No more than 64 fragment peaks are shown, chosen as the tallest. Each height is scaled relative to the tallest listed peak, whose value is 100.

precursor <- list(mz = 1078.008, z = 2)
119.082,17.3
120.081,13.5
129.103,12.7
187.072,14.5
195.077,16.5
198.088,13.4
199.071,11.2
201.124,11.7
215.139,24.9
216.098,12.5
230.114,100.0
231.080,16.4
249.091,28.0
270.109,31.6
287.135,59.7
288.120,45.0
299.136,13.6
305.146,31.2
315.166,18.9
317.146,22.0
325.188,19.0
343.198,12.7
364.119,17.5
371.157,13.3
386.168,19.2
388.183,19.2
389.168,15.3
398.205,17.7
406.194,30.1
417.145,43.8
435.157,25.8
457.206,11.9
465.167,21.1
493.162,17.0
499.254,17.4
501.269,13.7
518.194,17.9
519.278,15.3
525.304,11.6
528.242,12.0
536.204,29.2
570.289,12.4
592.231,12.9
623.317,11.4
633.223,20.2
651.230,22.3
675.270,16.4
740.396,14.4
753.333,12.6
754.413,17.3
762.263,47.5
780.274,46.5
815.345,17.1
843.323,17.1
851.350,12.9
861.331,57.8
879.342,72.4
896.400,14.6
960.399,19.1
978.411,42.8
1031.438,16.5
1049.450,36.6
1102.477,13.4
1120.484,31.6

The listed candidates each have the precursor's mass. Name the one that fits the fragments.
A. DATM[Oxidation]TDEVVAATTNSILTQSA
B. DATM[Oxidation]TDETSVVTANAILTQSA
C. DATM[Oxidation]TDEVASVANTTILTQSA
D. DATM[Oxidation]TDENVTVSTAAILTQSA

Answer: A (DATM[Oxidation]TDEVVAATTNSILTQSA). For the b and y ions, the match counts are 13 for A, 9 for B, 10 for C and 9 for D.

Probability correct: 0.99
Annotation: 187.072 (b2); 198.088 (internal TN-H2O); 201.124 (internal SI); 215.139 (internal LT); 216.098 (internal TN); 230.114 (internal TQ); 231.080 (internal TM[Oxidation]-H2O); 249.091 (internal TM[Oxidation]); 270.109 (b3-H2O); 287.135 (y3-H2O); 288.120 (b3); 299.136 (internal TTN-H2O); 305.146 (y3); 315.166 (internal NSI); 317.146 (internal TTN); 325.188 (internal LTQ-H2O); 343.198 (internal LTQ); 364.119 (internal M[Oxidation]TD); 371.157 (b4-CH4SO); 388.183 (y4-H2O); 389.168 (y4-NH3); 406.194 (y4); 417.145 (b4-H2O); 435.157 (b4); 465.167 (internal TM[Oxidation]TD); 493.162 (internal M[Oxidation]TDE); 501.269 (y5-H2O); 518.194 (b5-H2O); 519.278 (y5); 536.204 (b5); 633.223 (b6-H2O); 651.230 (b6); 762.263 (b7-H2O); 780.274 (b7); 815.345 (b8-CH4SO); 851.350 (a8); 861.331 (b8-H2O); 879.342 (b8); 960.399 (b9-H2O); 978.411 (b9); 1031.438 (b10-H2O); 1049.450 (b10); 1102.477 (b11-H2O); 1120.484 (b11)